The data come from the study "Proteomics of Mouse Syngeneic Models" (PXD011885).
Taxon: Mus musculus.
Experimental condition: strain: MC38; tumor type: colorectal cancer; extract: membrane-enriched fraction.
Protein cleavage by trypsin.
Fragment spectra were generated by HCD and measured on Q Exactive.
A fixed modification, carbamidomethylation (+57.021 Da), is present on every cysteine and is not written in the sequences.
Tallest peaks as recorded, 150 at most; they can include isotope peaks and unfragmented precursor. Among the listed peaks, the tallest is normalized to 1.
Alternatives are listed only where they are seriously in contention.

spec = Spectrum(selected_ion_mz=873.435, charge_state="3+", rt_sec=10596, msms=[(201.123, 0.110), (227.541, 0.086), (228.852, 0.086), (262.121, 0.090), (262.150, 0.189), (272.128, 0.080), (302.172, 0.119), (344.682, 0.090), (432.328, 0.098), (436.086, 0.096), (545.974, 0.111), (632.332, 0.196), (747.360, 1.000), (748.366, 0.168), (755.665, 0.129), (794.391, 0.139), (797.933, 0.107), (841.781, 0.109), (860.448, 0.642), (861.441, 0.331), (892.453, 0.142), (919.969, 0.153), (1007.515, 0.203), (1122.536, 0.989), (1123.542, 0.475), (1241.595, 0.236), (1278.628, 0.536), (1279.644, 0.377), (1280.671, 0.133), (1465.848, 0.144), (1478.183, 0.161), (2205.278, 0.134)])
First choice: SLTLGYMAEAFGVGVDFIDQELSR
ID confidence: 90%
Close rivals: nothing close
Mods: none
Intensity explained: 63%
Bond coverage: 10 of 23
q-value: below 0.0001
From protein: 26S proteasome non-ATPase regulatory subunit 6 (Psmd6, Q99JI4)
Protein positions: 313-336
Organism: Mus musculus
Measured neutral mass: 2617.283 Da
What each peak is:
b_2 201.12
y_2 262.15
b_3 302.17
y_5 632.33
y_6 747.36
y_6 M+1 748.37
y_7 860.45
y_8 1007.52
y_9 1122.54
y_9 M+1 1123.54
b_12 1241.60
y_11 1278.63